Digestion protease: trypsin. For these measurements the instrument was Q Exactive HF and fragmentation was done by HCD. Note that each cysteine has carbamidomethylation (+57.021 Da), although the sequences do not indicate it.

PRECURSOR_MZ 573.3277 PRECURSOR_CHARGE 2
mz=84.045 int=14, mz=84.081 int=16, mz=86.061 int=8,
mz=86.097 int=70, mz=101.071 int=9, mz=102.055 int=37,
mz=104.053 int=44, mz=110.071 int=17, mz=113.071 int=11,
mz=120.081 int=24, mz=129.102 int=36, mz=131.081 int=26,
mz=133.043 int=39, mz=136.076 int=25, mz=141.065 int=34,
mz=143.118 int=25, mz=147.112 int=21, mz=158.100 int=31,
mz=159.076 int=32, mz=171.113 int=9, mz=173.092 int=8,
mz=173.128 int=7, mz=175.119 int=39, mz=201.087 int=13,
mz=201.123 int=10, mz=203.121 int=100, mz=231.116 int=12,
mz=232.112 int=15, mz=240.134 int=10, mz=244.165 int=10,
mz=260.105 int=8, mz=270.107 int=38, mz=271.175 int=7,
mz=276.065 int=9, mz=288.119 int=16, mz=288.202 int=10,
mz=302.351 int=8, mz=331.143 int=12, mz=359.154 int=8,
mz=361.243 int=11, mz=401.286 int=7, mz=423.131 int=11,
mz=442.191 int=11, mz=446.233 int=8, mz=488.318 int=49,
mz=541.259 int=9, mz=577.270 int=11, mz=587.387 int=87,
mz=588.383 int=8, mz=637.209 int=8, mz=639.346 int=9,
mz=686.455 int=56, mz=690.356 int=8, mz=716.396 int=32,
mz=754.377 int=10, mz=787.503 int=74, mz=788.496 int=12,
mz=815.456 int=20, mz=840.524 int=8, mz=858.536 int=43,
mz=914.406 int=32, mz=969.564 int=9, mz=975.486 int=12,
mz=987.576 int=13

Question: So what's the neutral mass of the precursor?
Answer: The calculation (m/z − 1.00728) × 2 returns 1144.641 Da.

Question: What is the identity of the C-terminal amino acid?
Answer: Arginine [R].

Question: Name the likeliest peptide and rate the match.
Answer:
1) GTEATVVSILR (99%)

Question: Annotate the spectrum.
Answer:
84.045,E-H2O immonium
86.097,L/I immonium
102.055,E immonium
131.081,a2
141.065,b2-H2O
159.076,b2
173.092,AT internal
173.128,TV-CO internal
175.119,y1
201.087,EA internal
201.123,TV internal
270.107,b3-H2O
271.175,y2-NH3
288.119,b3
288.202,y2
359.154,b4
401.286,y3
442.191,b5-H2O
488.318,y4
541.259,b6-H2O
587.387,y5
686.455,y6
787.503,y7
840.524,y8-H2O
858.536,y8
969.564,y9-H2O
987.576,y9

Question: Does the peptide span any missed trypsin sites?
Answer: It has none.

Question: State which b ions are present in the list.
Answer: b2, b3 and b4.